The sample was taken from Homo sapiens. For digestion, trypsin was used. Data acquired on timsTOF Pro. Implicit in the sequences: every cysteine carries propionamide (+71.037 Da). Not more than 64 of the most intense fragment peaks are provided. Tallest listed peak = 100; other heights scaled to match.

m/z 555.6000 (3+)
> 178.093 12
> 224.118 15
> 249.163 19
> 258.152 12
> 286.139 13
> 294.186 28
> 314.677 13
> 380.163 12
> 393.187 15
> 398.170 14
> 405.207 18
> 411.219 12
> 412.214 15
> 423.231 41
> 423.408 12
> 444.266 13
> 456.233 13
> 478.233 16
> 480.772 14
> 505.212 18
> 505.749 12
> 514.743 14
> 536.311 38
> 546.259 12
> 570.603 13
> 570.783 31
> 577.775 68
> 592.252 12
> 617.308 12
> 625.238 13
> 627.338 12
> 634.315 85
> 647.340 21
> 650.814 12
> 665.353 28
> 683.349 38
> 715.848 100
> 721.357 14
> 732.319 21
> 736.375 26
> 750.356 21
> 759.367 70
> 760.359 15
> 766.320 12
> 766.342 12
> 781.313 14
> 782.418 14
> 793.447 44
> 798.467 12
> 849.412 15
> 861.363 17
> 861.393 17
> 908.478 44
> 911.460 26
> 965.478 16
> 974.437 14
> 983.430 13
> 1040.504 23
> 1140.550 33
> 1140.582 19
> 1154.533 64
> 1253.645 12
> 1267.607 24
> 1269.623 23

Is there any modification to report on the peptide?
Nope.

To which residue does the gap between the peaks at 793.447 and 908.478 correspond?
Peak-to-peak difference 115.031; matches aspartate (D), residue mass 115.027.

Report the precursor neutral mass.
With 1.00728 as the proton mass, (m/z − 1.00728) × 3 = 1663.778 Da.

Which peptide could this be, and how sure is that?
- FSYIDMDKELEFK (99%)

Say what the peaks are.
| m/z | ion |
|---|---|
| 294.186 | y2+ |
| 380.163 | b3-H2O+ |
| 398.170 | b3+ |
| 405.207 | y3-H2O+ |
| 423.231 | y3+ |
| 536.311 | y4+ |
| 577.775 | y9++ |
| 634.315 | y10++ |
| 647.340 | y5-H2O+ |
| 665.353 | y5+ |
| 715.848 | y11++ |
| 750.356 | y12-H2O++ |
| 759.367 | y12++ |
| 793.447 | y6+ |
| 908.478 | y7+ |
| 983.430 | b8-NH3+ |
| 1154.533 | y9+ |
| 1267.607 | y10+ |

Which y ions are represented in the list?
y2, y3, y4, y5, y6, y7, y9, y10, y11 and y12.

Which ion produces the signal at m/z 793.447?
Peak m/z 793.447 -> y6+: the last 6 residues (KELEFK), charge 1+.

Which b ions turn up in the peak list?
b3.

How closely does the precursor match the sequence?
Expected m/z 555.6007; deviation -1.3 ppm.